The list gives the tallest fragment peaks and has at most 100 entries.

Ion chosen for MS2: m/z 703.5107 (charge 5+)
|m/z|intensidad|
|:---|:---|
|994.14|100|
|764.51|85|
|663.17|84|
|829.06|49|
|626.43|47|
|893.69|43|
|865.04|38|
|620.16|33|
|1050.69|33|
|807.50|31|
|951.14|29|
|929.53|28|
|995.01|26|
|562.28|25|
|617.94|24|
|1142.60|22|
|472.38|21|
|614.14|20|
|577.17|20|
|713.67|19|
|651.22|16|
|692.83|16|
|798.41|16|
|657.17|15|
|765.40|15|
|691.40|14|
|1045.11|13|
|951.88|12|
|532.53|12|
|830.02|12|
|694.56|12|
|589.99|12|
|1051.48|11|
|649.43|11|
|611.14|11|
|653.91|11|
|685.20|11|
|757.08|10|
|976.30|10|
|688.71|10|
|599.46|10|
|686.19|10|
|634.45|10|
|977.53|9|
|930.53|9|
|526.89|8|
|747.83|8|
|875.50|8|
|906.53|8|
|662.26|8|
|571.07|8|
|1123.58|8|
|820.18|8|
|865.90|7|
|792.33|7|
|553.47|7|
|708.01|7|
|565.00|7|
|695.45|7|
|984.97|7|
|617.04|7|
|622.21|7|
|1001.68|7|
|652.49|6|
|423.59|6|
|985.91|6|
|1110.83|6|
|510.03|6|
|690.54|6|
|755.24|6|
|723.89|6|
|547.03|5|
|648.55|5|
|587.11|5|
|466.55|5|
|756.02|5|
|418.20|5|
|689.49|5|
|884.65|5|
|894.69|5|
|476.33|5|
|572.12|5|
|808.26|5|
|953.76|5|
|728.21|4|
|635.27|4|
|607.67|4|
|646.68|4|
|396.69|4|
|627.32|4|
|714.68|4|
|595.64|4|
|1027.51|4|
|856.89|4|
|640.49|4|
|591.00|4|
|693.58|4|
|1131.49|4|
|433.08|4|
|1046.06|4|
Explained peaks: 792.33 y(6), 562.28 y(9)++, 626.43 y(10)++, 764.51 y(12)++, 829.06 y(13)++, 893.69 y(14)++, 951.14 y(15)++, 634.45 y(15)+++, 1045.11 y(17)++, 472.38 b(4), 599.46 b(10)++, 713.67 b(12)++, 757.08 b(13)++, 807.50 b(14)++, 865.04 b(15)++, 577.17 b(15)+++, 929.53 b(16)++, 620.16 b(16)+++, 994.14 b(17)++, 663.17 b(17)+++, 1050.69 b(18)++
Candidate sequences:
  TNKKDTHENEVESTDEEIYQSEDNHQEHK | near certain, 99%
Calculated mass: 3512.5200 Da | Explained intensity: 53% | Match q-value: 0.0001 | From protein: Cell division protein FtsA (ftsA, P63764) | Protein's organism: Staphylococcus aureus | Observed mass: 3512.517 Da | Order not fixed by the main ion series: T1-K4, D5-E10, V11-E12, S21-D23, N24-K29

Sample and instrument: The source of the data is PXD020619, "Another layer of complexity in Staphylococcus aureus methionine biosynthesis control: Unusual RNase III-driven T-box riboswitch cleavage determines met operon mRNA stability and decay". The sample is from Staphylococcus aureus subsp. aureus str. Newman. Sample conditions: strain: Newman; material: cells; medium: chemically defined medium without methionine; treatment: methionine addition after methionine deprivation; dose: 10 mM methionine; time: 240 min after methionine addition; method: Orbitrap Elite, label-free. The enzyme used for digestion was trypsin. Tandem mass spectra were obtained by CID. Fragment m/z values are accurate only to about 0.5.